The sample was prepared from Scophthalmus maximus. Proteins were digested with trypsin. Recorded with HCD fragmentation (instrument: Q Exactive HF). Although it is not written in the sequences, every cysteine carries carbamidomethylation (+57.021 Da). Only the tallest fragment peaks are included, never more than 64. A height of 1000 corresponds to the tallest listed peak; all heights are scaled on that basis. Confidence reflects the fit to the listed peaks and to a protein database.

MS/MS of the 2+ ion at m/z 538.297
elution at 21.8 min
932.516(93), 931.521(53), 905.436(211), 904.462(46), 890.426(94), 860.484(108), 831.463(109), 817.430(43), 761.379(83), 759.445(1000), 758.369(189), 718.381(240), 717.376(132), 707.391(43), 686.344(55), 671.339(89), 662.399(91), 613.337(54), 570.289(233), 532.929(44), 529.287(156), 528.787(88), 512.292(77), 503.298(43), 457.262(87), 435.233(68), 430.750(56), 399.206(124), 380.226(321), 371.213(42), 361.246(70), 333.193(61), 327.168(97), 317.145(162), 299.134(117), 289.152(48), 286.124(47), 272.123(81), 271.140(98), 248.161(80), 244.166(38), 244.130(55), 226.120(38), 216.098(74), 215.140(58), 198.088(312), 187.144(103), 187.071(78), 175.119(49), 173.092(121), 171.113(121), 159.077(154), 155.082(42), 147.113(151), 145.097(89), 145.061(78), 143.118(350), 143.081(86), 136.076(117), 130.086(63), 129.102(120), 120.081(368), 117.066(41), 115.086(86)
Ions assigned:
mz,ion
147.113,y1
248.161,y2
361.246,y3
662.399,y6
759.445,y7
380.226,y7^2
860.484,y8
430.750,y8^2
931.521,y9
145.061,b2
216.098,b3
317.145,b4
129.102,y1-H2O
130.086,y1-NH3
457.262,y9-H2O^2
198.088,b3-H2O
299.134,b4-H2O
117.066,a2
289.152,a4
529.287,precursor-H2O^2
286.124,internal-PGM
327.168,internal-ATPG
399.206,internal-PGMI
512.292,internal-PGMII
613.337,internal-PGMIIT
ID: GSATPGMIITK
Estimated probability: 99%
Other possibilities: none
Modifications: none | Calculated monoisotopic mass: 1074.5743 Da | Share of listed intensity explained: 46% | Measured neutral mass: 1074.579 Da | Cleavage: one end was not made by the enzyme | Order not fixed by the main ion series: G1-S2, G6-I8